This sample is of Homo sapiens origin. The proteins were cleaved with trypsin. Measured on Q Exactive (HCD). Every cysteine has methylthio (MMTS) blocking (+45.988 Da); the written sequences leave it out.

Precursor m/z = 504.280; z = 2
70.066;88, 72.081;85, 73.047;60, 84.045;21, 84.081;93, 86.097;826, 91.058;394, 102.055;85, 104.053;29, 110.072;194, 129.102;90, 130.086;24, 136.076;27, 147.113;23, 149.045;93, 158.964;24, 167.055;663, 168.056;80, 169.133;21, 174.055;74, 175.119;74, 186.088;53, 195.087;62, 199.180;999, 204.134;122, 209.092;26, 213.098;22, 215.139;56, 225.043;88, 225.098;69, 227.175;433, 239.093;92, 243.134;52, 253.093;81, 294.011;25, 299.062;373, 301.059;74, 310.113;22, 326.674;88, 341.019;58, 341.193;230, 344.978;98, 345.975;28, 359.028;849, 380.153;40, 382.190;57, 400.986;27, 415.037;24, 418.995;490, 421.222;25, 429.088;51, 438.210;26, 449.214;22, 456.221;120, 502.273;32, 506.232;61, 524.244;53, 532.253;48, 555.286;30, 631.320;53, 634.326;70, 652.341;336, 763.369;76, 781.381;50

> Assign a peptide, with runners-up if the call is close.
LLEPVDHGK, confident

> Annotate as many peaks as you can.
199.180 = a2; 86.097 = imm L/I; 227.175 = b2; 652.341 = y6; 341.193 = y3; 110.072 = imm H; 204.134 = y2; 456.221 = y4; 84.081 = imm K-NH3; 129.102 = y1-H2O; 326.674 = y6 2+; 70.066 = imm P; 72.081 = imm V; 102.055 = imm E; 253.093 = DH internal; 763.369 = y7-H2O; 634.326 = y6-H2O; 225.098 = DH-CO internal; 195.087 = HG internal; 506.232 = PVDHG internal; 382.190 = y7-H2O 2+; 215.139 = LE-CO internal; 243.134 = LE internal; 781.381 = y7; 555.286 = y5; 438.210 = y4-H2O; 130.086 = y1-NH3; 147.113 = y1; 449.214 = PVDH internal; 310.113 = DHG internal; 84.045 = imm E-H2O

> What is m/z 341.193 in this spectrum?
The signal at m/z 341.193 corresponds to y3, namely the last 3 residues (HGK), charge 1+.

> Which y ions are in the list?
y1, y2, y3, y4, y5, y6 and y7.

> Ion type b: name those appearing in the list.
b2.

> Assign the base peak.
Peak m/z 199.180 -> a2: the first 2 residues (LL), charge 1+, minus CO.